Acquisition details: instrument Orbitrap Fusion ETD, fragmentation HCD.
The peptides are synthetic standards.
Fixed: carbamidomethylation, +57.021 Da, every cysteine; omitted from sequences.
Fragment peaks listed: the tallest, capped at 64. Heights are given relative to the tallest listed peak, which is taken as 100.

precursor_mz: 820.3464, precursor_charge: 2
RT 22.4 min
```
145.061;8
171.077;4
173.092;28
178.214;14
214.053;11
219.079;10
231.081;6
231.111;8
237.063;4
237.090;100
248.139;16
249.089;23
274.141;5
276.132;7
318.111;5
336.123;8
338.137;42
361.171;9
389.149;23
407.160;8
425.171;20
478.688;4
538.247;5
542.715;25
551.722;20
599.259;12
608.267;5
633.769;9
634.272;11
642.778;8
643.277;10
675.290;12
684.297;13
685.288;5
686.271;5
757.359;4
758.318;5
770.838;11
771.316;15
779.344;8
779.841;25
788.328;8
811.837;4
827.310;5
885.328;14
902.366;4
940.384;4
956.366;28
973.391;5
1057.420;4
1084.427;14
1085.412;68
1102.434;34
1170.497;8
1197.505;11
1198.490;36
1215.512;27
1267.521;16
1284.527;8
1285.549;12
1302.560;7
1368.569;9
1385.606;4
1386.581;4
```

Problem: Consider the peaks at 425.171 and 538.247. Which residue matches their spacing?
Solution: Observed difference: 113.076. Matching residue: leucine or isoleucine (L/I). Residue mass: 113.084.

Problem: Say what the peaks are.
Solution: y2 +M(+15.99)A = 237.090, y3 +T = 338.137, y4 +S = 425.171, y5 +I = 538.247, b2 +QF = 276.132, b7 = 788.328, b8 +N = 902.366, b9 +A = 973.391, b10 +E = 1102.434, b10^2+ = 551.722, b11 +I = 1215.512, b11^2+ = 608.267, b12 +S = 1302.560, y2-CH4SO = 173.092, y2-H2O = 219.079, y3-CH4SO = 274.141, y4-CH4SO = 361.171, y4-H2O = 407.160, b8-NH3 = 885.328, b9-NH3 = 956.366, b9-NH3^2+ = 478.688, b10-H2O = 1084.427, b10-NH3 = 1085.412, b10-H2O^2+ = 542.715, b11-H2O = 1197.505, b11-NH3 = 1198.490, b11-H2O^2+ = 599.259, b12-H2O = 1284.527, b12-NH3 = 1285.549, b12-H2O^2+ = 642.778, b12-NH3^2+ = 643.277, b13-H2O = 1385.606, b13-NH3 = 1386.581, a2 = 248.139, precursor-NH3^2+ = 811.837, int TM(+15.99)-H2O = 231.081, int TM(+15.99) = 249.089, int STM(+15.99)-H2O = 318.111, int STM(+15.99) = 336.123

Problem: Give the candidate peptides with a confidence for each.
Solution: QFTGCHGNAEISTM(+15.99)A
Probability: 99%
Alternative assignments: n/a

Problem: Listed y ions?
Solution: y2, y3, y4 and y5.

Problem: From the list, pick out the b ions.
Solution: b2, b7, b8, b9, b10, b11 and b12.